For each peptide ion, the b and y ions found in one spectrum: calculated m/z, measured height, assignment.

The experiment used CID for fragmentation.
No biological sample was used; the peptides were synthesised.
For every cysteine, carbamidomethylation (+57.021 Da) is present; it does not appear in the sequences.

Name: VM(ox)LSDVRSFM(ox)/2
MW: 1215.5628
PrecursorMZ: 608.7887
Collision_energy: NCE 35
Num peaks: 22
247.11 27 b2
313.12 5 y2
360.20 15 b3
400.15 4 y3
409.22 1 b7 2+
429.19 3 y7 2+
447.23 6 b4
452.73 1 b8 2+
485.74 3 y8 2+
526.27 9 b9 2+
556.25 24 y4
559.25 19 y9 2+
562.25 15 b5
655.32 24 y5
661.32 7 b6
770.35 23 y6
817.42 8 b7
857.38 53 y7
904.46 6 b8
970.47 100 y8
1051.52 34 b9
1117.50 1 y9

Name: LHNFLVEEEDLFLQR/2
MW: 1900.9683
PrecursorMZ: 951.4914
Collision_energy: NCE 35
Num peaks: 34
303.18 7 y2
365.19 10 b3
416.26 20 y3
427.23 5 b7 2+
512.26 20 b4
556.27 1 b9 2+
563.33 41 y4
613.79 3 b10 2+
625.35 37 b5
639.32 2 y10 2+
670.33 2 b11 2+
676.41 42 y5
695.86 2 y11 2+
724.41 77 b6
769.40 6 y12 2+
791.44 28 y6
826.42 3 y13 2+
853.46 26 b7
864.44 4 b14 2+
894.95 30 y14 2+
920.48 44 y7
982.50 14 b8
1049.53 37 y8
1111.54 15 b9
1178.57 100 y9
1226.57 20 b10
1277.64 88 y10
1339.65 29 b11
1390.72 31 y11
1486.72 21 b12
1537.79 17 y12
1599.81 9 b13
1651.83 45 y13
1727.86 9 b14

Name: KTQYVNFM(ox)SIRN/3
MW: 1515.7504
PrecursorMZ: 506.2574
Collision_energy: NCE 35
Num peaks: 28
230.15 4 b2
245.14 4 y4 2+
289.16 25 y2
310.67 8 b5 2+
318.66 20 y5 2+
358.21 11 b3
367.70 6 b6 2+
392.19 79 y6 2+
402.25 16 y3
441.23 35 b7 2+
449.22 44 y7 2+
489.28 100 y4
498.75 4 y8 2+
514.75 9 b8 2+
521.27 16 b4
558.26 12 b9 2+
580.28 11 y9 2+
614.81 4 b10 2+
620.34 36 b5
636.31 35 y5
644.31 5 y10 2+
692.86 66 b11 2+
694.84 5 y11 2+
734.38 47 b6
783.38 8 y6
881.45 12 b7
897.42 6 y7
1028.49 2 b8

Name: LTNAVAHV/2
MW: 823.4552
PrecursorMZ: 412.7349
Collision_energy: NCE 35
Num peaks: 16
213.13 3 y4 2+
215.14 37 b2
255.15 5 y2
305.67 6 y6 2+
326.18 18 y3
329.18 4 b3
354.20 9 b7 2+
356.19 5 y7 2+
400.22 15 b4
425.25 23 y4
496.29 16 y5
499.29 7 b5
570.32 1 b6
610.33 100 y6
707.38 3 b7
711.38 12 y7

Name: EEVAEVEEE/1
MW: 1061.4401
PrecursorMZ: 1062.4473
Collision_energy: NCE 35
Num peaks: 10
358.16 7 b3
429.20 9 b4
505.21 6 y4
558.24 27 b5
634.26 10 y5
657.31 61 b6
705.29 14 y6
786.35 63 b7
804.36 16 y7
915.39 100 b8

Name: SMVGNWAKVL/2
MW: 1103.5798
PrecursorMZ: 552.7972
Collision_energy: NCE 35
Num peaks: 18
219.08 12 b2
231.17 27 y2
318.15 10 b3
359.27 17 y3
375.17 2 b4
430.30 15 y4
437.72 32 b8 2+
443.76 17 y8 2+
487.25 100 b9 2+
489.21 4 b5
616.38 7 y5
675.29 5 b6
730.42 7 y6
746.33 9 b7
787.45 21 y7
874.42 74 b8
886.51 28 y8
973.49 76 b9

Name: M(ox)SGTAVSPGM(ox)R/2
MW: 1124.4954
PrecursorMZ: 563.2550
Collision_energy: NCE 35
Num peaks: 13
235.07 16 b2
292.10 6 b3
379.18 4 y3
393.14 22 b4
446.22 35 y9 2+
464.18 27 b5
476.23 100 y4
650.28 29 b7
662.33 82 y6
733.37 53 y7
834.41 16 y8
891.44 20 y9
951.39 2 b10

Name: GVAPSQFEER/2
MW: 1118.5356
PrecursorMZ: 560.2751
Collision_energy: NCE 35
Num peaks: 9
228.13 6 b3
304.16 2 y2
446.71 100 y7 2+
482.23 70 y8 2+
540.28 2 b6
580.27 2 y4
795.36 2 y6
892.42 29 y7
963.45 5 y8

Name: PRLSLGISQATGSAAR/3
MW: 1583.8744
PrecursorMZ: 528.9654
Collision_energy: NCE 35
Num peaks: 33
175.12 1 y1
227.64 1 b4 2+
246.16 4 y2
254.16 1 b2
281.65 4 y6 2+
317.19 10 y3
369.24 10 b7 2+
381.20 6 y8 2+
404.23 16 y4
412.75 20 b8 2+
424.71 16 y9 2+
454.28 7 b4
461.25 63 y5
476.78 36 b9 2+
481.26 4 y10 2+
512.30 95 b10 2+
562.29 100 y6
566.31 2 y12 2+
567.36 4 b5
591.34 12 b12 2+
624.38 14 b6
633.33 44 y7
634.85 20 b13 2+
666.37 2 y14 2+
670.37 9 b14 2+
705.89 6 b15 2+
737.47 36 b7
744.42 6 y15 2+
761.39 10 y8
824.50 9 b8
848.42 6 y9
952.56 4 b9
1023.59 2 b10

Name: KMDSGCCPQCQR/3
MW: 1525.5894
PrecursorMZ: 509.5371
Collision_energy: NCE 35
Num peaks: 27
175.12 4 y1
232.11 3 y3 2+
260.14 4 b2
303.18 8 y2
340.13 14 b6 2+
344.66 77 y5 2+
375.17 11 b3
420.15 45 b7 2+
424.68 32 y6 2+
462.20 5 b4
463.21 33 y3
468.67 7 b8 2+
504.69 4 y7 2+
519.22 8 b5
532.70 15 b9 2+
576.72 6 y9 2+
591.27 11 y4
612.72 13 b10 2+
634.23 8 y10 2+
676.75 12 b11 2+
679.25 24 b6
688.32 100 y5
699.75 5 y11 2+
839.28 37 b7
848.35 4 y6
1064.40 2 b9
1065.40 1 y8

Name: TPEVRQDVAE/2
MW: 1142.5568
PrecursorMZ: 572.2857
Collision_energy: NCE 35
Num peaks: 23
199.11 6 b2
219.10 30 y2
318.17 10 y3
328.15 8 b3
356.19 2 b6 2+
408.71 2 y7 2+
413.71 29 b7 2+
427.22 11 b4
433.19 2 y4
463.24 57 b8 2+
473.24 5 y8 2+
498.76 100 b9 2+
521.76 62 y9 2+
561.25 4 y5
583.32 6 b5
711.38 8 b6
717.35 29 y6
816.42 21 y7
826.41 22 b7
925.47 96 b8
945.46 23 y8
996.51 39 b9
1042.52 2 y9

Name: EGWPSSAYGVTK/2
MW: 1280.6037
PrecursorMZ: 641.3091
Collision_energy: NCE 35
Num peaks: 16
187.07 5 b2
248.16 6 y2
373.15 18 b3
404.25 7 y4
455.24 53 y9 2+
470.20 2 b4
548.28 17 y10 2+
557.24 3 b5
567.31 9 y5
576.79 2 y11 2+
725.38 9 y7
812.41 9 y8
878.37 1 b8
909.47 100 y9
1034.46 4 b10
1135.51 2 b11